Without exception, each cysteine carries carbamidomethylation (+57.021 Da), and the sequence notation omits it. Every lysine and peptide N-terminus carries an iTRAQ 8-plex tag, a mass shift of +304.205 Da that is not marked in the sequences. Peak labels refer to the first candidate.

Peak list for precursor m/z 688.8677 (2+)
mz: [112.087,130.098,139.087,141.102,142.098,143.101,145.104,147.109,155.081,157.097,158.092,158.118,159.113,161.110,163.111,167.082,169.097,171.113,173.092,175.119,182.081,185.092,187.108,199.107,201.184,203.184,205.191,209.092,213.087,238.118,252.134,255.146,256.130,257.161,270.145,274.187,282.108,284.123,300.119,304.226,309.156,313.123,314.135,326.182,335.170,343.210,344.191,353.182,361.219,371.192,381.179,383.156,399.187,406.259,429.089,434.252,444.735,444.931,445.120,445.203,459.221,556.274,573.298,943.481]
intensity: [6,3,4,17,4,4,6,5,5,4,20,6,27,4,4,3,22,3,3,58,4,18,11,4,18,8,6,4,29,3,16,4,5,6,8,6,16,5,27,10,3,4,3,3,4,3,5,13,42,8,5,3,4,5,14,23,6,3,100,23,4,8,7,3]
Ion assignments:
  175.12 y1 +R
  274.19 y2 +V
  361.22 y3 +S
  573.30 y5 +PD
  943.48 y9
  434.25 b1 +E
  158.09 y1-17
  257.16 y2-17
  343.21 y3-18
  344.19 y3-17
  459.22 y4-17
  556.27 y5-17
  406.26 a1
  252.13 PAT-18 internal
  270.15 PAT internal
  282.11 PDS-18 internal
  300.12 PDS internal
  314.14 TPD internal
  371.19 PATT internal
  399.19 PDSV internal
  112.09 immonium R-17
Matches:
1. EPATTPDSVR - near certain, 99%
Modified residues: only the fixed ones | Mass error: -3.0 ppm | Intensity explained: 39% | Backbone bonds with an ion: 5 of 9 | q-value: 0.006 | Order not fixed by the main ion series: P2-T5, P6-D7

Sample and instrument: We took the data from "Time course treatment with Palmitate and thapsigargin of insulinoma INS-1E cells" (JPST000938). Species: Rattus rattus. Experimental condition: material: INS-1E insulinoma cells; strain: INS-1E. Proteolytic enzyme: trypsin. The instrument was LTQ Orbitrap Velos, and the fragmentation method was HCD.